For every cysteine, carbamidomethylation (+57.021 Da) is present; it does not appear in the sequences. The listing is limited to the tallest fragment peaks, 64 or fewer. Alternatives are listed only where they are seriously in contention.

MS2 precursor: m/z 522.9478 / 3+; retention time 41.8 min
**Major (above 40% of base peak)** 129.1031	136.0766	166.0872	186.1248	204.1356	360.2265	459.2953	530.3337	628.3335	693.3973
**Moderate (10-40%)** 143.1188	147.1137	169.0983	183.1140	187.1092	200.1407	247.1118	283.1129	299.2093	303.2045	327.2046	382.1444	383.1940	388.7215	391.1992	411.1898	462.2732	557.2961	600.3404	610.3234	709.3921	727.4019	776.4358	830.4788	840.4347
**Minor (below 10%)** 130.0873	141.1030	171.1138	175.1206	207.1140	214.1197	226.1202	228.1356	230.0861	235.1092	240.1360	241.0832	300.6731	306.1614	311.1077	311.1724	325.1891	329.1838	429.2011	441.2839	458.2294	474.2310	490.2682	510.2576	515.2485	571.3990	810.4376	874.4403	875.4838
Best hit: AKEEGIVM(+15.99)YAVGVGK, probability 99%
Chemical formula: C69H115N17O22S | Explained intensity: 79% | Order taken from the database: A1-K2
Ion assignments: y1-H2O 129.1031, y1-NH3 130.0873, Y immonium 136.0766, int. GI-CO 143.1188, y1 147.1137, int. GI 171.1138, b2-NH3 183.1140, y2-H2O 186.1248, y2-NH3 187.1092, b2 200.1407, y2 204.1356, int. YA-CO 207.1140, int. GVG 214.1197, int. AVG 228.1356, int. YA 235.1092, int. VM(+15.99) 247.1118, int. M(+15.99)Y-CO 283.1129, y3 303.2045, int. M(+15.99)Y 311.1077, b3-H2O 311.1724, int. AVGV 327.2046, b3 329.1838, y4 360.2265, int. M(+15.99)YA 382.1444, int. YAVG 391.1992, int. EEGI 429.2011, b4 458.2294, y5 459.2953, b5 515.2485, y6 530.3337, a6 600.3404, b6-H2O 610.3234, b6 628.3335, y7 693.3973, b7-H2O 709.3921, b7 727.4019, y8-CH4SO 776.4358, b8-CH4SO 810.4376, y8 840.4347, b8 874.4403

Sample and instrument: The biological source of the sample is Homo sapiens. Digested with trypsin. The experiment used HCD for fragmentation.